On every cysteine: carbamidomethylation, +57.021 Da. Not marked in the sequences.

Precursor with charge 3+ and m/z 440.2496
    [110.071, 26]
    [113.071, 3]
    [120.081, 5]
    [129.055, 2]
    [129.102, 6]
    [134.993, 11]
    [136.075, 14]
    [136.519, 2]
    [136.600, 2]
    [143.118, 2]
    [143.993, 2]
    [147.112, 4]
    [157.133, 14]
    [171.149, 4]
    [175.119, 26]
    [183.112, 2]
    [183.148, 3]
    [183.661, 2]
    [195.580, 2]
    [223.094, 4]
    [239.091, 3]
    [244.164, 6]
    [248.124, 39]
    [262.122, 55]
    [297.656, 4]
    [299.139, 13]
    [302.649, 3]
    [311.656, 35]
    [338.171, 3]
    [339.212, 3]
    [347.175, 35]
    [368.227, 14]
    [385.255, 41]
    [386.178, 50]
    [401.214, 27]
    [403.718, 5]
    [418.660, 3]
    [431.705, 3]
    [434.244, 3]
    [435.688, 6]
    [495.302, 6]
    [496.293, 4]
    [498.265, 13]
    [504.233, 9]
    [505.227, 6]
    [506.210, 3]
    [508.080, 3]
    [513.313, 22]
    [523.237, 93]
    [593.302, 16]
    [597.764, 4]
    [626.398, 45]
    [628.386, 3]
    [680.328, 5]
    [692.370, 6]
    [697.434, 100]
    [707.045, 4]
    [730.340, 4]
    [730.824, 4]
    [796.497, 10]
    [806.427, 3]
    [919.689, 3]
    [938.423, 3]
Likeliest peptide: RGGDHVALQPLR
How sure: firm, 99%
Other candidates: none
Modified residues: none
Elemental formula: C56H95N21O16
Calculated monoisotopic mass: 1317.7266 Da
Precursor mass error: +0.3 ppm
Explained intensity: 68%
Bond coverage: 7 of 11
Precursor neutral mass: 1317.727 Da
Matched peaks: 175.119 y1 +R | 385.255 y3 +PL | 513.313 y4 +Q | 626.398 y5 +L | 697.434 y6 +A | 796.497 y7 +V | 386.178 b4 | 523.237 b5 +H | 262.122 b5^2 | 311.656 b6^2 +V | 347.175 b7^2 +A | 806.427 b8 +L | 403.718 b8^2 | 368.227 y3-17 | 495.302 y4-18 | 505.227 b5-18 | 506.210 b5-17 | 302.649 b6-18^2 | 338.171 b7-18^2 | 434.244 precursor-18^3 | 110.071 imm(H)

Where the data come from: The sample was obtained from Homo sapiens. Proteins were cut into peptides with trypsin. Fragmented using HCD.